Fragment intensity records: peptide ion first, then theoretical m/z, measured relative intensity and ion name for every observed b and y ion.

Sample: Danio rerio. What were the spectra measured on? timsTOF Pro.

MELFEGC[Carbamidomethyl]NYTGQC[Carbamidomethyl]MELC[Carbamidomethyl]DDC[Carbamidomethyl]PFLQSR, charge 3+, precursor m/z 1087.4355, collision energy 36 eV
390.210 : 100 "y3+"
454.226 : 71 "y7++"
261.090 : 63 "b2+"
262.151 : 59 "y2+"
374.174 : 56 "b3+"
374.211 : 44 "y6++"
915.868 : 40 "y14++"
707.307 : 39 "b6+"
1444.066 : 38 "y23++"
835.852 : 35 "y13++"
649.269 : 34 "y10++"
650.362 : 34 "y5+"
503.294 : 34 "y4+"
1058.931 : 33 "y17++"
521.243 : 32 "b4+"
569.253 : 32 "y9++"
747.415 : 32 "y6+"
979.897 : 31 "y15++"
1137.499 : 30 "y9+"
1306.011 : 30 "y21++"
650.285 : 26 "b5+"
1008.408 : 26 "y16++"
981.380 : 26 "b8+"
1022.472 : 24 "y8+"
867.338 : 20 "b7+"
705.811 : 19 "y11++"
770.332 : 19 "y12++"
907.445 : 19 "y7+"
1590.602 : 16 "b13+"
511.740 : 6 "y8++"
1245.491 : 6 "b10+"
1430.572 : 6 "b12+"
1500.608 : 6 "y24++"

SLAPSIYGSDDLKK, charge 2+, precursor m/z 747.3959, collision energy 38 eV
456.245 : 100 "b5+"
762.399 : 66 "y7+"
388.292 : 49 "y3+"
275.208 : 42 "y2+"
1222.631 : 35 "y11+"
1293.668 : 34 "y12+"
1125.579 : 29 "y10+"
503.319 : 28 "y4+"
201.123 : 21 "b2+"
272.160 : 21 "b3+"
1038.547 : 19 "y9+"
369.213 : 18 "b4+"
705.378 : 17 "y6+"
925.463 : 12 "y8+"
569.329 : 9 "b6+"
618.346 : 9 "y5+"

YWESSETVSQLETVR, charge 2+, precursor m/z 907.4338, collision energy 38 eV
350.150 : 100 "b2+"
375.235 : 66 "y3+"
479.193 : 50 "b3+"
504.278 : 41 "y4+"
745.420 : 40 "y6+"
883.347 : 32 "b7+"
653.257 : 32 "b5+"
832.452 : 29 "y7+"
1161.611 : 27 "y10+"
1310.590 : 26 "b11+"
566.225 : 23 "b4+"
617.362 : 22 "y5+"
274.187 : 21 "y2+"
931.521 : 20 "y8+"
1032.568 : 20 "y9+"
1069.447 : 8 "b9+"
982.415 : 6 "b8+"
1248.643 : 6 "y11+"
782.299 : 6 "b6+"
1335.675 : 6 "y12+"

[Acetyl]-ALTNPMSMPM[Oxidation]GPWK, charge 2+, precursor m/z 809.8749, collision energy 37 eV
731.354 : 100 "y6+"
328.187 : 89 "b3+"
1291.563 : 79 "y11+"
487.266 : 73 "y4+"
430.245 : 70 "y3+"
227.139 : 56 "b2+"
539.282 : 39 "b5+"
442.230 : 31 "b4+"
634.302 : 30 "y5+"
862.395 : 27 "y7+"
1177.520 : 17 "y10+"
670.323 : 15 "b6+"
757.355 : 14 "b7+"
949.427 : 13 "y8+"

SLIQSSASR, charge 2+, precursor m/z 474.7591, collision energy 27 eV
507.252 : 100 "y5+"
635.311 : 89 "y6+"
748.395 : 41 "y7+"
201.123 : 22 "b2+"
420.220 : 14 "y4+"
314.207 : 13 "b3+"
442.266 : 13 "b4+"
333.188 : 12 "y3+"
262.151 : 10 "y2+"
774.399 : 3 "b8+"
687.367 : 3 "b7+"

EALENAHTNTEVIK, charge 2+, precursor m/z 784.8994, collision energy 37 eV
260.197 : 100 "y2+"
765.353 : 77 "b7+"
359.265 : 75 "y3+"
804.446 : 75 "y7+"
201.087 : 70 "b2+"
443.214 : 64 "b4+"
314.171 : 59 "b3+"
589.356 : 47 "y5+"
1309.602 : 47 "b12+"
703.398 : 40 "y6+"
1368.712 : 35 "y12+"
557.257 : 32 "b5+"
1012.542 : 31 "y9+"
488.308 : 24 "y4+"
1210.533 : 24 "b11+"
1255.628 : 24 "y11+"
628.294 : 20 "b6+"
980.443 : 20 "b9+"
866.400 : 17 "b8+"
1081.491 : 16 "b10+"
1126.585 : 12 "y10+"
941.505 : 10 "y8+"

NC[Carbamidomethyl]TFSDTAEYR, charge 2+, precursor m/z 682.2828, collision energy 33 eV
841.369 : 100 "y7+"
376.129 : 83 "b3+"
639.310 : 83 "y5+"
275.081 : 67 "b2+"
1089.485 : 67 "y9+"
754.337 : 59 "y6+"
538.262 : 58 "y4+"
988.437 : 51 "y8+"
338.182 : 37 "y2+"
610.229 : 24 "b5+"
826.304 : 20 "b7+"
467.225 : 17 "y3+"
725.256 : 6 "b6+"
1189.447 : 5 "b10+"
523.197 : 5 "b4+"
1249.515 : 4 "y10+"

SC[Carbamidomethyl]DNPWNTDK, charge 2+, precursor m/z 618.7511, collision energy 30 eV
760.362 : 100 "y6+"
363.187 : 91 "y3+"
248.070 : 81 "b2+"
363.097 : 63 "b3+"
477.230 : 48 "y4+"
663.310 : 45 "y5+"
477.140 : 39 "b4+"
874.405 : 36 "y7+"
262.140 : 36 "y2+"
574.193 : 35 "b5+"
989.432 : 32 "y8+"
874.315 : 29 "b7+"
760.272 : 26 "b6+"

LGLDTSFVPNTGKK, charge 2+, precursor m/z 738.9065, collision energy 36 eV
433.277 : 100 "y4+"
399.224 : 88 "b4+"
977.541 : 72 "y9+"
500.271 : 71 "b5+"
833.440 : 68 "b8+"
1145.584 : 68 "b11+"
547.320 : 67 "y5+"
1193.616 : 67 "y11+"
890.509 : 66 "y8+"
1078.589 : 62 "y10+"
734.372 : 53 "b7+"
1044.536 : 53 "b10+"
743.441 : 43 "y7+"
644.373 : 14 "y6+"
587.304 : 12 "b6+"

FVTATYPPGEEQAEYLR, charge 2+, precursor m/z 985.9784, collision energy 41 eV
451.266 : 100 "y3+"
348.192 : 74 "b3+"
419.229 : 54 "b4+"
1191.564 : 51 "y10+"
780.393 : 39 "b7+"
1288.617 : 34 "y11+"
1094.511 : 29 "y9+"
779.405 : 27 "y6+"
651.346 : 24 "y5+"
908.447 : 24 "y7+"
520.277 : 23 "b5+"
1552.728 : 23 "y13+"
683.340 : 12 "b6+"